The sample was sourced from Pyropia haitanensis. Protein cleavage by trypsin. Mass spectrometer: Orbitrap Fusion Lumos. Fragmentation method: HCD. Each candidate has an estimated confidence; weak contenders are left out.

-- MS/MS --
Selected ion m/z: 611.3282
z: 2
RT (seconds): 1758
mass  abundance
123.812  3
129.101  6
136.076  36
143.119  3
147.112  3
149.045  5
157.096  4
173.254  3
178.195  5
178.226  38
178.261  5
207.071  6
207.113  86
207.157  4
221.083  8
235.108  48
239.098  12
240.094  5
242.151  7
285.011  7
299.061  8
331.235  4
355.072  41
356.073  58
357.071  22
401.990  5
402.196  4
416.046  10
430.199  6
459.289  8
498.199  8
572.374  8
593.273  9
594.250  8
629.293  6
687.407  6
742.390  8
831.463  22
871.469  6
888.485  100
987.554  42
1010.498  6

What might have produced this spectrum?
AYVGGSDLQALK - firm

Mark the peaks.
| m/z | ion |
|---|---|
| 129.101 | y1-H2O |
| 136.076 | immonium Y |
| 147.112 | y1 |
| 157.096 | int. VG |
| 207.113 | a2 |
| 235.108 | b2 |
| 242.151 | int. LQ |
| 331.235 | y3 |
| 459.289 | y4 |
| 572.374 | y5 |
| 687.407 | y6 |
| 831.463 | y8 |
| 871.469 | y9-NH3 |
| 888.485 | y9 |
| 987.554 | y10 |

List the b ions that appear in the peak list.
b2.